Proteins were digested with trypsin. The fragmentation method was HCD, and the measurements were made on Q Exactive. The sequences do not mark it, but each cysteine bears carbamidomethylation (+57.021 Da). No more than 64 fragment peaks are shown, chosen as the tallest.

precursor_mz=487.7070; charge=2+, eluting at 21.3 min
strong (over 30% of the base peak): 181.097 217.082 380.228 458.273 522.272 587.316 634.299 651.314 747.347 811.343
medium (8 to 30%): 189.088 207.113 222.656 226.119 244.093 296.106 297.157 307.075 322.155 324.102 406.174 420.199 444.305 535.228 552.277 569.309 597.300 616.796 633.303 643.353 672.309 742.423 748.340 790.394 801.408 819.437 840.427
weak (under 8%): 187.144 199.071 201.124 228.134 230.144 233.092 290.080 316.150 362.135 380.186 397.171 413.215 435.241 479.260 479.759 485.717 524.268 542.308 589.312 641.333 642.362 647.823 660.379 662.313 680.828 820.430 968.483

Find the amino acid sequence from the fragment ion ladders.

A neutral mass of 973.399 Da follows from the precursor at m/z 487.7070 with charge 2+.

y series read C-terminus first; origin at water plus a proton (19.018):
y2 322.155: +303.137 = perhaps M(+15.99) + R (order unknown)
y3 435.241: +113.086 = L/I
y4 522.272: +87.031 = S
y5 651.314: +129.042 = E
y6 811.343: +160.029 = C(+57.02)
MH+ - last y ion: 163.06 = Y

Together the steps give YCESL{303.137}, with each open stretch written as its mass. Any L could be I.

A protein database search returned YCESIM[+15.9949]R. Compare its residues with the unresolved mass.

Gap 303.137 -> M[+15.9949]R (303.137)
Calculated mass 973.400 Da; observed 973.399 Da.

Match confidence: confident
Peak assignments: a(2)+ at 296.11, y(2)+ at 322.16, b(2)+ at 324.10, y(6)-H2O++ at 397.17, y(6)++ at 406.17, y(3)+ at 435.24, y(4)-CH4SO+ at 458.27, y(4)+ at 522.27, y(5)-CH4SO+ at 587.32, y(5)-H2O+ at 633.30, y(5)+ at 651.31, y(6)-CH4SO+ at 747.35, y(6)+ at 811.34